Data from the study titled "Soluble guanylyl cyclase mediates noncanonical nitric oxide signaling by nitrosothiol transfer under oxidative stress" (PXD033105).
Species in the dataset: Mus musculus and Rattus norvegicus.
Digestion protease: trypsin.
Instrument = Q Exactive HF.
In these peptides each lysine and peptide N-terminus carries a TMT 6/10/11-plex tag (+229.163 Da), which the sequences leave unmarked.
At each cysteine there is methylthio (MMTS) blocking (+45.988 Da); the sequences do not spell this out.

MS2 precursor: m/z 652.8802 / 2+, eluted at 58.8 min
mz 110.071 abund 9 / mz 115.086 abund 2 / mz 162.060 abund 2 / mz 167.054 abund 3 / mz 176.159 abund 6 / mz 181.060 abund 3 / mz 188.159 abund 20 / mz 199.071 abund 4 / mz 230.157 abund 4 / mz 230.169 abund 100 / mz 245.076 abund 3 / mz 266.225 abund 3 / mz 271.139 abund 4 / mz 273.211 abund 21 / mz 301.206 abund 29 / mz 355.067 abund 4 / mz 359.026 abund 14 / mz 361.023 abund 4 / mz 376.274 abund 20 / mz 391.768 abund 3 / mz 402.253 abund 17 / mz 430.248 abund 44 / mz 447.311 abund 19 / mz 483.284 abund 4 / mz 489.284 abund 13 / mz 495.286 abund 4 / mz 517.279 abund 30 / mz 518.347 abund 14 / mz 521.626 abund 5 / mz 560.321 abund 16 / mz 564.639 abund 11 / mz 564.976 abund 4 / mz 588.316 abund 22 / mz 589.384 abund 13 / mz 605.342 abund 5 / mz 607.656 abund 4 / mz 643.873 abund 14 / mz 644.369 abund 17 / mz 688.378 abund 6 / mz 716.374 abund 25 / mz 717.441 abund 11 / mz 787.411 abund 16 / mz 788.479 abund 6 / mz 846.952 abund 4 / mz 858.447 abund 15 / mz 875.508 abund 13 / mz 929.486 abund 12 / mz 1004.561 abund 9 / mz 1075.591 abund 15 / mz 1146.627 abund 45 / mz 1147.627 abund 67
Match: AESAQAAAK
Match confidence: 99%
Precursor error: -3.3 ppm | Cleavages seen: 8 of 8 | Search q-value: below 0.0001 | Precursor neutral mass: 1303.746 Da | Order taken from the database: none
Peaks accounted for: 230.169: intact tag | 430.248: b2 | 517.279: b3 | 301.206: b1 | 716.374: b5 | 588.316: b4 | 273.211: a1 | 376.274: y1 | 447.311: y2 | 644.369: precursor-NH3++ | 402.253: a2 | 787.411: b6 | 560.321: a4 | 858.447: b7 | 518.347: y3 | 643.873: precursor-H2O++ | 589.384: y4 | 875.508: y7 | 489.284: a3 | 929.486: b8 | 717.441: y5 | 1004.561: y8 | 788.479: y6 | 688.378: a5 | 271.139: internal AQA